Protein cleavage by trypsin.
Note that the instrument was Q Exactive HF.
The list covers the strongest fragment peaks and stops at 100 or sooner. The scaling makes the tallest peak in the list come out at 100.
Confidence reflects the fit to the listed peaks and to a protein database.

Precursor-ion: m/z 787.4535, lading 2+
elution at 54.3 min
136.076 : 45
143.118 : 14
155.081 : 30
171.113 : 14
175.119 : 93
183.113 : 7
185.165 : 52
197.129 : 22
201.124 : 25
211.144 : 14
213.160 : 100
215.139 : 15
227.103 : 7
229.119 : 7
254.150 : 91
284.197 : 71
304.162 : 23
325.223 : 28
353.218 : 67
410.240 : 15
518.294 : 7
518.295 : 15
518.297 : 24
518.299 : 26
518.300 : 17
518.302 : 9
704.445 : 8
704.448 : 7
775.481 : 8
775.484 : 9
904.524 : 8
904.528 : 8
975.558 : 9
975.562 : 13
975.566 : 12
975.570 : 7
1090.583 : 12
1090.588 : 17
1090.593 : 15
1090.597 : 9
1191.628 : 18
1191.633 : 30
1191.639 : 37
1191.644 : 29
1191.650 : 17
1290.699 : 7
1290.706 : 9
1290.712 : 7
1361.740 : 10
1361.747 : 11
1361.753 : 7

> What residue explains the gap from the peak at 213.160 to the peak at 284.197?
Observed difference: 71.037. Matching residue: alanine (A). Residue mass: 71.037.

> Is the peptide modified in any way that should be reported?
Yes, list deamidation on Q8.

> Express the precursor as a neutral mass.
1572.892 Da [(m/z − 1.00728) × 2].

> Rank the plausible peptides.
VLAVTDAQ[Deamidated]AAIVFVR
Reliability: near certain, 99%
Close rivals: none close

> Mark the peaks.
175.119 y1+, 185.165 a2+, 213.160 b2+, 284.197 b3+, 704.445 y6+, 775.484 y7+, 904.524 y8+, 975.562 y9+, 1090.588 y10+, 1191.639 y11+, 1290.706 y12+, 1361.740 y13+

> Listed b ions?
b2 and b3.

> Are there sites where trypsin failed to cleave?
Zero.

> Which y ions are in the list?
y1, y6, y7, y8, y9, y10, y11, y12 and y13.

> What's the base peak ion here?
Assignment for m/z 213.160: b2+, i.e. the first 2 residues (VL), charge 1+.